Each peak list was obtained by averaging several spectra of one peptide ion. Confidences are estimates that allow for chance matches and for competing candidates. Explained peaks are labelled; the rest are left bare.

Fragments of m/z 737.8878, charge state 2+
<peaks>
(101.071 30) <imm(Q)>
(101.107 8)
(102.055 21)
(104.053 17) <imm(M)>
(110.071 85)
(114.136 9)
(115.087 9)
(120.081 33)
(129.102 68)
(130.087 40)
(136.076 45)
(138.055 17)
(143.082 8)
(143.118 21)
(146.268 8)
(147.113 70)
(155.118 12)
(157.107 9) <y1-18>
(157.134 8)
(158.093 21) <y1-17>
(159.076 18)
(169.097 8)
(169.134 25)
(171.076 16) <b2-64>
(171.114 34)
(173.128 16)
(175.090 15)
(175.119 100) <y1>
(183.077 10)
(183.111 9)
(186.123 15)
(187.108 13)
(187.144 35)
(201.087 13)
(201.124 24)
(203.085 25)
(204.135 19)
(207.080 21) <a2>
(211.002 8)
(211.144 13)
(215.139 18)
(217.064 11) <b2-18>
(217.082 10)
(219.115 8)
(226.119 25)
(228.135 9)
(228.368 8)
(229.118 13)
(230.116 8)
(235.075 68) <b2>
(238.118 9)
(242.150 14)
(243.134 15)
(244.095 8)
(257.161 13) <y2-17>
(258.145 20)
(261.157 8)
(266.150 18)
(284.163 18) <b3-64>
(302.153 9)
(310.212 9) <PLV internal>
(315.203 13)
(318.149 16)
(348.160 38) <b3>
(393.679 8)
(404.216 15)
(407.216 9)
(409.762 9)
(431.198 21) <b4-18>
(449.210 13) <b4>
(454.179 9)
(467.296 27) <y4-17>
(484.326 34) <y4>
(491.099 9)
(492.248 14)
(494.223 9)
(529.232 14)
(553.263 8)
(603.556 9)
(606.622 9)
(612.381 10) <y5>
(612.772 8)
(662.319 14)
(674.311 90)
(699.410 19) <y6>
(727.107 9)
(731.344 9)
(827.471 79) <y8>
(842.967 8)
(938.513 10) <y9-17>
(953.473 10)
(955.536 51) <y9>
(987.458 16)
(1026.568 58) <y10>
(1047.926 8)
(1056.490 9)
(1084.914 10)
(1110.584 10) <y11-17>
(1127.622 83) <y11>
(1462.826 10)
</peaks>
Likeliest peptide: M[+15.9949]SLTAQGASQPLVR, probability 0.99
Modifications: oxidation on M1; Elemental formula: C61H107N19O21S; Calculated monoisotopic mass: 1473.7610 Da; Explained intensity: 37%; Source protein: Protein AsmA (asmA, P28249); Residues: 68-81; Taxon: Escherichia coli; Order taken from the database: M1-S2, G7-A8, P11-V13

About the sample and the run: Organism(s): Escherichia coli. The method of fragmentation was HCD.